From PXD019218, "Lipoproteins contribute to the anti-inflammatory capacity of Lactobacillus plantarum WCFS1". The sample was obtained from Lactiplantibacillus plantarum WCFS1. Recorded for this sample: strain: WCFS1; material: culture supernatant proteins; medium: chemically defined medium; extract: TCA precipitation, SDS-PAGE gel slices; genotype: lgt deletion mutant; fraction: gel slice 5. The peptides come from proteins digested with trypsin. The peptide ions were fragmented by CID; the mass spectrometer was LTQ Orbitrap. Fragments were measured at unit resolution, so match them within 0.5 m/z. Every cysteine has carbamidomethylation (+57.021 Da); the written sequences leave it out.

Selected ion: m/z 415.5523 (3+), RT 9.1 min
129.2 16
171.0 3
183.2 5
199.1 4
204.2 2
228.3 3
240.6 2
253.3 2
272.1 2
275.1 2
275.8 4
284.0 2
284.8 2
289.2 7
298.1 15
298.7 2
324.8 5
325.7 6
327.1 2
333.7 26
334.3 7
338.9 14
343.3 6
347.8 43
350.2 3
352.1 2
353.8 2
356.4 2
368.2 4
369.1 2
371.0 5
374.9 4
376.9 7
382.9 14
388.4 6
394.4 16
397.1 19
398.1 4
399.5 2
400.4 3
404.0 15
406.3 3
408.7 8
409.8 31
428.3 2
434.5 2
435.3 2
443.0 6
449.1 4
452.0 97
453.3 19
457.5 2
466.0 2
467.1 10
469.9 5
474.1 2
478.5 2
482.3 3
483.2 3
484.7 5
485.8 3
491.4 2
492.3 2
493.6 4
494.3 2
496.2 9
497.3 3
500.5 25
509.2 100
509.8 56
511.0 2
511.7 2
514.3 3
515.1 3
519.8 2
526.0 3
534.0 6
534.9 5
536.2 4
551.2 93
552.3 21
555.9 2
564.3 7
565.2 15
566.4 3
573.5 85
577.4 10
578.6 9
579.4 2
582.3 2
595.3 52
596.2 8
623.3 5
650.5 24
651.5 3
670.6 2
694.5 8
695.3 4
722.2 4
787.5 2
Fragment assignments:
* 551.2 = y4
* 650.5 = y5 +V
* 787.5 = y6 +H
* 394.4 = y6++
* 509.2 = y8++ +DD
* 573.5 = y9++ +K
* 343.3 = b3 +VKD
* 595.3 = b5 +DH
* 298.1 = b5++
* 694.5 = b6 +V
* 347.8 = b6++
* 397.1 = b7++ +V
* 338.9 = b6-H2O++
* 452.0 = y3 or y7++
* 409.8 = precursor-H2O+++
* 552.3 = y4 isotope
* 596.2 = b5 isotope
* 651.5 = y5 isotope
* 695.3 = b6 isotope
What it could be: {"VKDDHVVYNR": "99%"}
Mods: none
Formula: C54H85N17O17
Precursor mass error: +3.3 ppm
Explained intensity: 59%
Cleavages seen: 7 of 9
Species: Lactiplantibacillus plantarum
Observed mass: 1243.635 Da
Specificity: one end was not made by the enzyme
Residues the ladder does not order: Y8-R10